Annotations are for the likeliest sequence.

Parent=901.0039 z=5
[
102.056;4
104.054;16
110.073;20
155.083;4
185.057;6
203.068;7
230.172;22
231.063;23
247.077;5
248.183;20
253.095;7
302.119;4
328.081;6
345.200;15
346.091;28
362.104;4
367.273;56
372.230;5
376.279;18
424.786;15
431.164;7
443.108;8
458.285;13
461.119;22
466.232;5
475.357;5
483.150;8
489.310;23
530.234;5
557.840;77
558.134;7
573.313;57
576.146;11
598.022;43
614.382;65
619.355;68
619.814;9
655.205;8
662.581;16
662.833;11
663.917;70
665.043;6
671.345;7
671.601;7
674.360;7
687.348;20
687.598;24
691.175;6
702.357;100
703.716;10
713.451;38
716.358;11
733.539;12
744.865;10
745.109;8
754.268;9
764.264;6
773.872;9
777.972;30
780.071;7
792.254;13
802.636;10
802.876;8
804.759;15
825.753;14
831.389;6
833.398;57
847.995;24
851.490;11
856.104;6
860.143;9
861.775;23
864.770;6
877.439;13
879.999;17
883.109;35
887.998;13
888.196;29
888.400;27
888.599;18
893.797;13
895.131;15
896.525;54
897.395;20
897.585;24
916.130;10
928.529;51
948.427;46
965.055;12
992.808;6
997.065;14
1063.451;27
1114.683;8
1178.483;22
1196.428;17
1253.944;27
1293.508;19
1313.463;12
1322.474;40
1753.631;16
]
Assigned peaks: 376.279 [y1] | 733.539 [y2] | 367.273 [y2^2+] | 424.786 [y3^2+] | 489.310 [y4^2+] | 557.840 [y5^2+] | 372.230 [y5^3+] | 614.382 [y6^2+] | 663.917 [y7^2+] | 713.451 [y8^2+] | 777.972 [y9^2+] | 851.490 [y10^2+] | 879.999 [y11^2+] | 928.529 [y12^2+] | 619.355 [y12^3+] | 997.065 [y13^2+] | 665.043 [y13^3+] | 780.071 [y16^3+] | 825.753 [y17^3+] | 883.109 [y19^3+] | 916.130 [y20^3+] | 992.808 [y22^3+] | 345.200 [b1] | 458.285 [b2] | 573.313 [b3] | 702.357 [b4] | 833.398 [b5] | 948.427 [b6] | 1063.451 [b7] | 1178.483 [b8] | 1293.508 [b9] | 1753.631 [b13] | 1196.428 [b19^2+] | 1253.944 [b20^2+] | 1322.474 [b21^2+] | 896.525 [y12-CH4SO^2+] | 965.055 [y13-CH4SO^2+] | 1313.463 [b21-H2O^2+] | 674.360 [a4] | 155.083 [int. PG] | 203.068 [int. DD-CO] | 231.063 [int. DD] | 247.077 [int. MD] | 253.095 [int. DH] | 302.119 [int. PGM[Oxidation]] | 346.091 [int. DDD] | 362.104 [int. MDD] | 431.164 [int. PGM[Oxidation]E] | 461.119 [int. DDDD] | 483.150 [int. DHDD] | 530.234 [int. PGM[Oxidation]EV] | 102.056 [imm E] | 104.054 [imm M] | 110.073 [imm H] | 230.172 [whole tag]
ID: [TMT6plex]-DLDEMDDDDDDDDVGDHDDDHPGM[Oxidation]EVVLHEDK[TMT6plex]K[TMT6plex] as its M+2 isotope
Est. probability: 90%
Close rivals: none close
PTMs: a TMT 6/10/11-plex tag on the N-terminus, oxidation on M24, a TMT 6/10/11-plex tag on K32 and a TMT 6/10/11-plex tag on K33; Share of listed intensity explained: 70%; Source protein: 116 kDa U5 small nuclear ribonucleoprotein component (EFTUD2, Q15029); Location: 32-64

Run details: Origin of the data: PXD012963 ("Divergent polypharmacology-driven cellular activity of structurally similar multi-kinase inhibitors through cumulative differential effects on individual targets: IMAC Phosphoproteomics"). The sample under study is from Homo sapiens. The study compares two structurally related multi-kinase inhibitors, foretinib and cabozantinib, in lung cancer cells to explain their different anticancer activity. This dataset holds IMAC phosphoproteomics of H1155 cells treated with either drug or DMSO in duplicate, with all six samples combined in one TMT 6-plex pool and split into fractions. Experimental condition: strain: NCI-H1155; material: cells; health: lung cancer cell line; dose: 1 µM; time: 3 h; extract: IMAC phosphopeptide enrichment; tmt channels: DMSO vehicle, foretinib, cabozantinib (duplicates each). Proteins were proteolysed with trypsin. Data were collected on Q Exactive.